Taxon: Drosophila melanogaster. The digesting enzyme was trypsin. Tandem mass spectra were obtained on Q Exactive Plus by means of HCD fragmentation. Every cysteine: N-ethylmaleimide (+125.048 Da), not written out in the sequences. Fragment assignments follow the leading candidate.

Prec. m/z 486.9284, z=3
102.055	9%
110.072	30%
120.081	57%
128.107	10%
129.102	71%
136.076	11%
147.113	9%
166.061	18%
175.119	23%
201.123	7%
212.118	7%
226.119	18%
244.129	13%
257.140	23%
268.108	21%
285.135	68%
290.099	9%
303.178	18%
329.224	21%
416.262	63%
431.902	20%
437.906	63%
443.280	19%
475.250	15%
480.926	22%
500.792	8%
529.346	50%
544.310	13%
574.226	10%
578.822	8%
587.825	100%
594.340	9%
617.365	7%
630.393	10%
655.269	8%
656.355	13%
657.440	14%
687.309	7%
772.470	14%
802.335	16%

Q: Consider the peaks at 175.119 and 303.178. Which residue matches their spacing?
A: With a residue mass of 128.059, glutamine (Q) matches the gap of 128.059.

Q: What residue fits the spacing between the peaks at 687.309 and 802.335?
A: For a gap of 115.026, the match is aspartate (D), with residue mass 115.027.

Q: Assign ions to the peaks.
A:
ion	m/z
y1	175.119
y2	303.178
y3	416.262
y4	529.346
y5	657.440
y5 2+	329.224
y6	772.470
y7 2+	443.280
y8 2+	500.792
y9 2+	544.310
y10 2+	587.825
y11 2+	656.355
y11 3+	437.906
b2	285.135
b5	574.226
b6	687.309
b7	802.335
y10-H2O 2+	578.822
a2	257.140
parent-H2O 3+	480.926
internal DK	244.129
internal SSD	290.099
imm. H	110.072
imm. F	120.081

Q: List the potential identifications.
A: FHSSDLDKILQR, 99%